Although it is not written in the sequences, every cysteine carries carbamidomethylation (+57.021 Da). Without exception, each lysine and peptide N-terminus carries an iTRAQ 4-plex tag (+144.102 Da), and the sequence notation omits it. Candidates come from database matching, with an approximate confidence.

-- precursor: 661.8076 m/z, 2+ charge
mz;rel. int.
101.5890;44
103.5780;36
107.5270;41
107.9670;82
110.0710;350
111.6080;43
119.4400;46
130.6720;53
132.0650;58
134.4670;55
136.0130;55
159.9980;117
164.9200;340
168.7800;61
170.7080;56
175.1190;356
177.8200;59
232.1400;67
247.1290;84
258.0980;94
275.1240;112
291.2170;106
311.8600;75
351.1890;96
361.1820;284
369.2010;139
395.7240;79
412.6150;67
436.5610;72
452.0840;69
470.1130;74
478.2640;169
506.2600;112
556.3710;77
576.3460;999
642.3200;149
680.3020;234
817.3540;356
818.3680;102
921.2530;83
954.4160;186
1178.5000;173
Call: SHHHGFDADR (99%)
Mods: only the fixed ones | Elemental formula: C53[13C]3H79N20[15N]O17 | Precursor error: -2.1 ppm | Explained intensity: 40% | Protein match: Annexin A13 (Anxa13, Q99JG3) | Species: Mus musculus | Order not fixed by the main ion series: G5-D7, A8-D9
Ions assigned:
175.1190: y1
817.3540: y7
110.0710: Imm-H
361.1820: y3
680.3020: y6
954.4160: y8
478.2640: a3
369.2010: b2
506.2600: b3
351.1890: b2-H2O
232.1400: b1

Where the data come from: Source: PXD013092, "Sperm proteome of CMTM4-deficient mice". Species sampled: Mus musculus. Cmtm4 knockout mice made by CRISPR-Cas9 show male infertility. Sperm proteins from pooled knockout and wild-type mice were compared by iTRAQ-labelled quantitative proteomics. Conditions of this sample: material: sperm; itraq mix: Cmtm4 knockout and wild type. Digested with trypsin. Note that the instrument was Q Exactive.